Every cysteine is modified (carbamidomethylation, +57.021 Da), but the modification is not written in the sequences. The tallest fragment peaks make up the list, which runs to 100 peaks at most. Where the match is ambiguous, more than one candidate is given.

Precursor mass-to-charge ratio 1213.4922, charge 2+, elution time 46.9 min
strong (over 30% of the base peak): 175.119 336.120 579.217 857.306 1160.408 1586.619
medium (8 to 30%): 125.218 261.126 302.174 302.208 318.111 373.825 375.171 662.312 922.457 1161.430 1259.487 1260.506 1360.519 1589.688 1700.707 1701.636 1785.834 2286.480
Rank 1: STM[Oxidation]INYNPETVSTDYDECDR 90%
Theoretical neutral mass: 2424.9686 Da | Precursor error: +0.5 ppm | Intensity explained: 71% | Bond coverage: 8 of 19 | Protein match: Carbamoyl phosphate synthase arginine-specific large chain (PHATRDRAFT_24195, B7GEG8) | Organism: Phaeodactylum tricornutum | Measured neutral mass: 2424.970 Da | Order not shown by the fragments: S1-M3, I4-N7, P8-E9, S12-D14, Y15-D16, E17-D19
Interpreted peaks: 175.119: y1; 261.126: M[Oxidation]I internal; 318.111: b3-H2O; 336.120: b3; 579.217: y4; 662.312: b6-CH4SO; 857.306: y6; 1160.408: y9; 1259.487: y10; 1360.519: y11; 1586.619: y13

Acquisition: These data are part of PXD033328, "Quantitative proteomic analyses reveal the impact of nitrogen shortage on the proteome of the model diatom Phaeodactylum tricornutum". Derived from Phaeodactylum tricornutum. Protein cleavage by trypsin. Instrument: Q Exactive HF; fragmentation: HCD.